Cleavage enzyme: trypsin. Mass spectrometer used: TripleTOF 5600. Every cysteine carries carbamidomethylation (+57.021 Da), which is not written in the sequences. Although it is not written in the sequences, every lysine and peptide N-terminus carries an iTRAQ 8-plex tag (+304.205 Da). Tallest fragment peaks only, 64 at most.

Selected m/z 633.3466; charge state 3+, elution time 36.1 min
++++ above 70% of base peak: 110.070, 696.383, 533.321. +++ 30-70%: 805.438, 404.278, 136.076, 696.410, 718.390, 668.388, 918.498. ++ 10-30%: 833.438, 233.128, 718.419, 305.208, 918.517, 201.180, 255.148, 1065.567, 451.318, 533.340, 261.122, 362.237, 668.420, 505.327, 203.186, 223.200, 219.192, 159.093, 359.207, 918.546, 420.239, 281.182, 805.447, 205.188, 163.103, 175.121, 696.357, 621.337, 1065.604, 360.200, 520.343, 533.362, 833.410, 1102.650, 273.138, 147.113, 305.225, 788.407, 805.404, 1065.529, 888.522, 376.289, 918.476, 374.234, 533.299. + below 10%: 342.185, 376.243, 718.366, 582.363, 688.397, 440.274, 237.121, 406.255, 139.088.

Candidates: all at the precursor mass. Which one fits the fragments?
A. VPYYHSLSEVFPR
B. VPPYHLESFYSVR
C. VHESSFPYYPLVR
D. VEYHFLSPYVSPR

Answer D: VEYHFLSPYVSPR. Count the b and y ions that match: 2 for A, 2 for B, 2 for C and 11 for D.

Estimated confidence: 90%
Annotation: immonium H at 110.070, immonium Y at 136.076, y1 at 175.121, internal PY-28 at 233.128, y2-17 at 255.148, internal PY at 261.122, y3 at 359.207, a1 at 376.289, b1 at 404.278, a2 at 505.327, y9^2 at 533.299, b2 at 533.321, y5 at 621.337, a3 at 668.388, b3 at 696.383, y6 at 718.390, y7-17 at 788.407, y7 at 805.404, a4 at 805.447, b4 at 833.438, y8 at 918.498, y9 at 1065.567